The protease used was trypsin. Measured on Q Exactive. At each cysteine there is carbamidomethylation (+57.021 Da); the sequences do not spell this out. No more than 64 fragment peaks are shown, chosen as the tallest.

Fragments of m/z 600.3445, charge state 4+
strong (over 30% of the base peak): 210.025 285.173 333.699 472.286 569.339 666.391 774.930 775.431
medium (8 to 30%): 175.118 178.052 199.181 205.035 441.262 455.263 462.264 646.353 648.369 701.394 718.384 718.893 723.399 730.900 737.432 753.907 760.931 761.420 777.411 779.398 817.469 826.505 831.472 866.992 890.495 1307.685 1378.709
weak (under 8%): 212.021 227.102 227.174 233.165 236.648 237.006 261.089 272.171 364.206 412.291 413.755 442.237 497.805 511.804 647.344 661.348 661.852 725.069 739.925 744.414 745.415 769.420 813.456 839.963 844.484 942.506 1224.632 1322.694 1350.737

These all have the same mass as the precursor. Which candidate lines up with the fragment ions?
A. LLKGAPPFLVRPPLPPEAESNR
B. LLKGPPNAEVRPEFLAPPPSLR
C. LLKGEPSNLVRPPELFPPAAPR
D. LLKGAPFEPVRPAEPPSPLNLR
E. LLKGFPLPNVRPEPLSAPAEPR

B = LLKGPPNAEVRPEFLAPPPSLR. Ion types: b and y; matched: 3 for A, 16 for B, 4 for C, 5 for D and 4 for E.

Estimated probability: 99%
What each peak is: 175.118: y1, 472.286: y4, 236.648: y4^2+, 569.339: y5, 285.173: y5^2+, 666.391: y6, 333.699: y6^2+, 737.432: y7, 739.925: y13^2+, 839.963: y15^2+, 227.174: b2, 412.291: b4, 701.394: b13^2+, 774.930: b14^2+, 831.472: b15^2+, 866.992: b16^2+, 455.263: y4-NH3, 199.181: a2, 227.102: int PE, 775.431: b14^2+ iso1